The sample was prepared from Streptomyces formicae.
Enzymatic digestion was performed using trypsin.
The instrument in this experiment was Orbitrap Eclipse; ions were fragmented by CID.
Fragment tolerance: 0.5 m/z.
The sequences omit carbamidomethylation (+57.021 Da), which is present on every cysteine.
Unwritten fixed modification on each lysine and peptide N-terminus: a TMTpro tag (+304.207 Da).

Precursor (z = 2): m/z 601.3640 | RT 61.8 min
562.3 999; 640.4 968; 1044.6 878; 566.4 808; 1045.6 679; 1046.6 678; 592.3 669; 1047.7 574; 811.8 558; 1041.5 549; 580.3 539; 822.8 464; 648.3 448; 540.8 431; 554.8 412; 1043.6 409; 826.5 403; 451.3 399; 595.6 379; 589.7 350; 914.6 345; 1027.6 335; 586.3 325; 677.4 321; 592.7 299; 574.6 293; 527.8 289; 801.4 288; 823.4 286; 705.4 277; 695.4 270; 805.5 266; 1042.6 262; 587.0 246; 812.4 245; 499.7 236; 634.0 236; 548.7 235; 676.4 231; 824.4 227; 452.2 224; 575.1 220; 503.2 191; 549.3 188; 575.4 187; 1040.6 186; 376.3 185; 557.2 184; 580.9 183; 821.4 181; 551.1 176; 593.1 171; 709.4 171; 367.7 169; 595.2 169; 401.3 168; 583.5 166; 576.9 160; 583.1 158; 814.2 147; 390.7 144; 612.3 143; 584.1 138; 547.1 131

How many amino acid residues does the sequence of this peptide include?
Length: 9 residues.

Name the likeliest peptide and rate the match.
AGEPAALLR
Conf.: 0.95

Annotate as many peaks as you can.
562.3,b3
640.4,y6
592.3,p-H2O 2+
826.5,y8
914.6,b7
1027.6,b8
801.4,b6
376.3,b1
401.3,y3

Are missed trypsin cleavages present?
Missed cleavages: none.